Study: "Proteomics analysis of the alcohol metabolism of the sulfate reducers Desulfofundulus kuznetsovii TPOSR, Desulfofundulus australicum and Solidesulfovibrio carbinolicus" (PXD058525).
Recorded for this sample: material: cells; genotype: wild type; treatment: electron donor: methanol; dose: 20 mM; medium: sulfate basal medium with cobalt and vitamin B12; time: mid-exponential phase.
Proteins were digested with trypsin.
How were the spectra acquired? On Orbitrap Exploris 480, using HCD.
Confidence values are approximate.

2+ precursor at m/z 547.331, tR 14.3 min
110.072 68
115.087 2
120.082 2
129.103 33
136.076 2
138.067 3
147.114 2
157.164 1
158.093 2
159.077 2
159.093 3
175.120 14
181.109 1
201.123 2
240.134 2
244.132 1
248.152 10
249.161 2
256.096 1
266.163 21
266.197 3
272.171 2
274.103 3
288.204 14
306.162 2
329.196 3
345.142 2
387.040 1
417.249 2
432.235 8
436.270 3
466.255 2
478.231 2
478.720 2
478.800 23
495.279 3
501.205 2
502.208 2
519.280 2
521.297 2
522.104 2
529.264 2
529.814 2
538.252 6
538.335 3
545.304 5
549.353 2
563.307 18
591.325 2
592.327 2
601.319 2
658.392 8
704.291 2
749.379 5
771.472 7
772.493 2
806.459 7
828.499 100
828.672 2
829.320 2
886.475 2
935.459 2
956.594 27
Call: HKGLIQEIR (prob. 0.99)
Intensity explained: 67% | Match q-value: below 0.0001 | From protein: Fructose-1,6-bisphosphatase (glpX, A0A4P6HK95) | Residues: 171-179 | Neutral mass: 1092.647 Da
Ions assigned:
y1: 175.120
y2: 288.204
y3: 417.249
y4: 545.304
y5: 658.392
y6: 771.472
y7: 828.499
y8: 956.594
y8++: 478.800
b2: 266.163
b4: 436.270
b5: 549.353
b7: 806.459
y1-NH3: 158.093
b2-H2O: 248.152
imm. H: 110.072